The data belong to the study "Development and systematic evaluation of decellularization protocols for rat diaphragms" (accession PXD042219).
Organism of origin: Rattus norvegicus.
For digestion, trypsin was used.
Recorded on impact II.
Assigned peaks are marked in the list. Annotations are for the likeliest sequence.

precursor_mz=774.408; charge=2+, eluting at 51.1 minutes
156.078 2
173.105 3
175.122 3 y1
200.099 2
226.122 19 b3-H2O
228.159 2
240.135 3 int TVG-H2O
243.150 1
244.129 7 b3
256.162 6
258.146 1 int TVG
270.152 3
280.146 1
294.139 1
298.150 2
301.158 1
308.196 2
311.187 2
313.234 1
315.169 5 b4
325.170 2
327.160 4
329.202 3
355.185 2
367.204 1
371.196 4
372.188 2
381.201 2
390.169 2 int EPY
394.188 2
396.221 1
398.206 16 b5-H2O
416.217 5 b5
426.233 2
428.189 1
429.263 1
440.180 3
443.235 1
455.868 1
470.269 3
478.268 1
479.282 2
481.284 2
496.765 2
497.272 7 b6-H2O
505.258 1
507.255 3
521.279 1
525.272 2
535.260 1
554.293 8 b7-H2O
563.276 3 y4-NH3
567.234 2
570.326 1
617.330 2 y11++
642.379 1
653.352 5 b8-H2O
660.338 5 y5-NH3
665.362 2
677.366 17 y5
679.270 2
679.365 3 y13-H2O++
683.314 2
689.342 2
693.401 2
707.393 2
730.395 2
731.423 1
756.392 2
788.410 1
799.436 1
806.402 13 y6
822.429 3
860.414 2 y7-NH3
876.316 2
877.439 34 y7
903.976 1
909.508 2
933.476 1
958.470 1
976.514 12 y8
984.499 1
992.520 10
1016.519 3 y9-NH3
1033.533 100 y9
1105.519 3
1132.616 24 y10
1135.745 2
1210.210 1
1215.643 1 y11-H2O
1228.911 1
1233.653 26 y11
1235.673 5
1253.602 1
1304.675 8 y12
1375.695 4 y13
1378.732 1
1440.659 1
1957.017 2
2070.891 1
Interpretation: ATAATVGVAEPYLER, very strong
Monoisotopic mass: 1546.7991 Da
Cleavages seen: 10 of 14
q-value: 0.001
Species: Rattus norvegicus
Order taken from the database: A1-T2, P11-E14